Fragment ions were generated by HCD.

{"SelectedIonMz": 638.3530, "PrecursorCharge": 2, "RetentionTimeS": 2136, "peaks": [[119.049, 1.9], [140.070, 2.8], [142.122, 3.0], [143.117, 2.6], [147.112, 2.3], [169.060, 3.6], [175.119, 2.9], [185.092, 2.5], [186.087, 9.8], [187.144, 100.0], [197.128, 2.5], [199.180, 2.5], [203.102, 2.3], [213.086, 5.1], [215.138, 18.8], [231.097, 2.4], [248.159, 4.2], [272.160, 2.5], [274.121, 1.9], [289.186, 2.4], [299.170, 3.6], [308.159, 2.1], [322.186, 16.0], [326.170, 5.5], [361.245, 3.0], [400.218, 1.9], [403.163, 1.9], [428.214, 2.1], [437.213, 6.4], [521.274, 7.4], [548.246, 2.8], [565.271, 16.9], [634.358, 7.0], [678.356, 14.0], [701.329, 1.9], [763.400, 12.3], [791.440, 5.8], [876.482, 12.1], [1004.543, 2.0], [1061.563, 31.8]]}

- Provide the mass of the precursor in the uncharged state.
  Using (m/z − 1.00728) × 2, the mass is 1274.691 Da.

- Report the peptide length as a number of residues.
  Residue count: 11.

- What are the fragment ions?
  147.112 = y1, 186.087 = int(GQ), 187.144 = a2, 197.128 = b2-H2O, 215.138 = b2, 248.159 = y2, 272.160 = b3, 274.121 = int(LC(cam)), 299.170 = int(IGQ), 361.245 = y3, 400.218 = b4, 403.163 = int(ELC(cam)), 428.214 = int(GQIE), 521.274 = y4, 634.358 = y5, 763.400 = y6, 876.482 = y7, 1004.543 = y8, 1061.563 = y9

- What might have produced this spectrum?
  TIGQIELC(cam)LTK
Confidence: 99%

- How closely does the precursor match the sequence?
  The calculated m/z is 638.3525, so the error is +0.8 ppm.

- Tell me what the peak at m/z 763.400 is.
  The m/z 763.400 peak is y6, meaning the last 6 residues (ELCLTK), charge 1+.

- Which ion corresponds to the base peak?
  m/z 187.144 is assigned as a2, that is, the first 2 residues (TI), charge 1+, minus CO.

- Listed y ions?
  y1, y2, y3, y4, y5, y6, y7, y8 and y9.